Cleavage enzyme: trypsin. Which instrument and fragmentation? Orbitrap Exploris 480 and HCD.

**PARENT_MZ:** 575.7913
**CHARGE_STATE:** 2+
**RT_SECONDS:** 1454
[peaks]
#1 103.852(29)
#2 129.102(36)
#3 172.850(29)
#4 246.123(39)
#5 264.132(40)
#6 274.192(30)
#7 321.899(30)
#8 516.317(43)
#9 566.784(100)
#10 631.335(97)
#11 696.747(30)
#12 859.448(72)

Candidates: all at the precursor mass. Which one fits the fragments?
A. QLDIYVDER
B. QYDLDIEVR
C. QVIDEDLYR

Selected: B, QYDLDIEVR.

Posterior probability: 99%
Explained peaks:
a2: 264.13
y2: 274.19
y4: 516.32
precursor-H2O++: 566.78
y5: 631.34
y7: 859.45